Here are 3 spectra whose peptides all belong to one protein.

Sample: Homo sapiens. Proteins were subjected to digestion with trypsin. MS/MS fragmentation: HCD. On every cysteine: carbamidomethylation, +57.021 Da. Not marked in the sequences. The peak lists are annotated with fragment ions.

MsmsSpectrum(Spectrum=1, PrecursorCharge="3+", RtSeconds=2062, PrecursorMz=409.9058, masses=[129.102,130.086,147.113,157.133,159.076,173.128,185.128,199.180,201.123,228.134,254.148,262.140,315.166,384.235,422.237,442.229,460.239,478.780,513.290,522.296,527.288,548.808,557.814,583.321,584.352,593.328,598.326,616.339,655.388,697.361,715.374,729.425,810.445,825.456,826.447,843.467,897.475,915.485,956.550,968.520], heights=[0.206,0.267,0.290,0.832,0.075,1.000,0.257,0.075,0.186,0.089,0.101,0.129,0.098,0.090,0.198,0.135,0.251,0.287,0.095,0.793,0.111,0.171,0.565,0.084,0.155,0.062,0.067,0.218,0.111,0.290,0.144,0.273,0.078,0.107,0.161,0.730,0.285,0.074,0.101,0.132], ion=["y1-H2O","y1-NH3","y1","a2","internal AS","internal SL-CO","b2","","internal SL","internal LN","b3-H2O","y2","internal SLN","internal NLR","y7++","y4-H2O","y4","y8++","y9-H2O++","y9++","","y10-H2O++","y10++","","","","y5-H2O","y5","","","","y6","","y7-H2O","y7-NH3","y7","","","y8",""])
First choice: LASLNLRPTDK
Confidence: very strong

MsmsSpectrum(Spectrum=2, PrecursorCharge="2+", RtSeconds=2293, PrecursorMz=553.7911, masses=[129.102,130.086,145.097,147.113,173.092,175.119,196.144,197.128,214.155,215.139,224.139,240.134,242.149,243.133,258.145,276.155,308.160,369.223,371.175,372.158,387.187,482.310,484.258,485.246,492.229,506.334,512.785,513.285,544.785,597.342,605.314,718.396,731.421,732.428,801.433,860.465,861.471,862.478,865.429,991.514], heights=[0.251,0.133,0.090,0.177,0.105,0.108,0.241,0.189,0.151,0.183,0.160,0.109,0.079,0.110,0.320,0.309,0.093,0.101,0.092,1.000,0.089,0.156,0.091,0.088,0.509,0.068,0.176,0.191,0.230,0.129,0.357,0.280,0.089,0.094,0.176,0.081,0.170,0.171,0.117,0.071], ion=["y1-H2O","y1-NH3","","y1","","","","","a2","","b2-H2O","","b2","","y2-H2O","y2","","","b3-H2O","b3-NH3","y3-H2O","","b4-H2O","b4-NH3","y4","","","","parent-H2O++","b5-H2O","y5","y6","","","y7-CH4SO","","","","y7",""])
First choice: QLM(+15.99)LLSEEK
Confidence: very strong

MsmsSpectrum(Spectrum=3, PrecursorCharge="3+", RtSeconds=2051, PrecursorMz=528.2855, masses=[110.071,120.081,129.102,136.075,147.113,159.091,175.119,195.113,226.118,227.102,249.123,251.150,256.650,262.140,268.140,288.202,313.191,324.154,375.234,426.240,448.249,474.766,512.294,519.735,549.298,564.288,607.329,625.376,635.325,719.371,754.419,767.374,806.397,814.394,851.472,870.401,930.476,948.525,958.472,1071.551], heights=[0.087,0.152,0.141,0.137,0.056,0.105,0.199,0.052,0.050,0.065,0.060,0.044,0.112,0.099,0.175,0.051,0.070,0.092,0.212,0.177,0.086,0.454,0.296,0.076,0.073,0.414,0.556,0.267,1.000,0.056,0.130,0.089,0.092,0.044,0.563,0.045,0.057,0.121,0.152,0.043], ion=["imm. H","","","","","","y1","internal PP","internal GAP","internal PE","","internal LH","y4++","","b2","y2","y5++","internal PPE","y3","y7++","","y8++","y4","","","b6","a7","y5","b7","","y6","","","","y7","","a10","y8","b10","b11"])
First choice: (-17.03)-QRPAAGAPPELHSLR
Confidence: very strong

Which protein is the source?
Protein Hook homolog 2 (HOOK2, Q96ED9).

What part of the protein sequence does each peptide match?
QLMLLSEEK (200-208), QRPAAGAPPELHSLR (618-632), LASLNLRPTDK (708-718).

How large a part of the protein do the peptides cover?
covered=35; length=719 residues; coverage=5%